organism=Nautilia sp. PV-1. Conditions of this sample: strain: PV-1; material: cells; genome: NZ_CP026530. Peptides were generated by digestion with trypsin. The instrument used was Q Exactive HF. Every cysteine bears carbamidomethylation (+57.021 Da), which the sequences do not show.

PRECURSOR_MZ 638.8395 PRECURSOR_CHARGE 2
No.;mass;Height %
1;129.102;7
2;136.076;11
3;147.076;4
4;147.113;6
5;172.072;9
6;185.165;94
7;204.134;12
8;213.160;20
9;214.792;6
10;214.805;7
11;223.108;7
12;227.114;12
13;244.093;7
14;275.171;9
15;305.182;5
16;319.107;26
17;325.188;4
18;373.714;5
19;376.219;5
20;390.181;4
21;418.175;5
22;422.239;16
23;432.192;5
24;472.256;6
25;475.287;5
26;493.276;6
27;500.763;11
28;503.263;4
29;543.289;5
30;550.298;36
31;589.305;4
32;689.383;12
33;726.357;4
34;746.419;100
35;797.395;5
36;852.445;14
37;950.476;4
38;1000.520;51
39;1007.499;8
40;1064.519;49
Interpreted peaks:
746.419	y8+
185.165	a2+
1000.520	y12-CH4SO+
1064.519	y12+
550.298	y6+
319.107	internal-GGGM[+15.9949]
213.160	b2+
422.239	y4+
204.134	y2+
172.072	internal-GGG
275.171	y3+
1007.499	y11+
129.102	y1-H2O+
147.113	y1+
472.256	internal-PVGAF
493.276	y5+
543.289	internal-PVGAFA
373.714	y8++
325.188	y7++
950.476	y10+
589.305	y13++
Call: VIGGGM[+15.9949]PVGAFAGK, probability 0.99
Modified residues: oxidation on M6 | Chemical formula: C57H93N15O16S | Theoretical neutral mass: 1275.6645 Da | Precursor mass error: -0.1 ppm | Share of listed intensity explained: 78% | Bond coverage: 12 of 13 | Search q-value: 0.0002 | Measured neutral mass: 1275.664 Da | Residues the ladder does not order: G5-M6